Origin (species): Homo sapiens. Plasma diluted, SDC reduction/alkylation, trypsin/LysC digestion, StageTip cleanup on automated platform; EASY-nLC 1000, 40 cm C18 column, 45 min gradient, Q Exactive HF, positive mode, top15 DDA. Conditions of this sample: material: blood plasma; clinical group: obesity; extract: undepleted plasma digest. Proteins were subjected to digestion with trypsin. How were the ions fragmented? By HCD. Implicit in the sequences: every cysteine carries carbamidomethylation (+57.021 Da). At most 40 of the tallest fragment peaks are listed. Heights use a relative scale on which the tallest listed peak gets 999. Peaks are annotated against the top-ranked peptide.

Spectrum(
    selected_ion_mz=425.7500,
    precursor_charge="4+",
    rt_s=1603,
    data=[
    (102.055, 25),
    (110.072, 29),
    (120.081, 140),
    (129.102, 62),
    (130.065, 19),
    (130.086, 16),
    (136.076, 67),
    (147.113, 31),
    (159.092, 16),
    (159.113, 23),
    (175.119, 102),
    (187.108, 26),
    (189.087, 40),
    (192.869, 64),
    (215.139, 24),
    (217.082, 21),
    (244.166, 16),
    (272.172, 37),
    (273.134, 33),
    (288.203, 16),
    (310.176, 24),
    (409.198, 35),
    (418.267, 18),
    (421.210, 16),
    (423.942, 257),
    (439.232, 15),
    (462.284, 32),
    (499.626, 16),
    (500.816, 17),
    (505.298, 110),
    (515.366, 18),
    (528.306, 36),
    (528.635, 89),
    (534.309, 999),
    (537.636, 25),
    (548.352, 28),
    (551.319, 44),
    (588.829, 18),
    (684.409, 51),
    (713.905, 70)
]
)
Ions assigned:
y1 +R	175.119
y4 +VLK	515.366
y8(2+)	500.816
y10(3+) +LR	423.942
y11(3+) +D	462.284
y12(3+) +E	505.298
y13(3+) +S	534.309
b2 +VS	187.108
y11-NH3(2+)	684.409
a2	159.113
int. SE-CO	189.087
int. SE	217.082
imm E	102.055
Proposed peptide: VSEDLRSRIEVLKR
Chance of being right: 98%
Modified residues: none
Elemental formula: C72H130N24O23
Theoretical neutral mass: 1698.9741 Da
Explained intensity: 63%
Organism: Homo sapiens
Order not shown by the fragments: L5-R6, S7-E10, V11-K13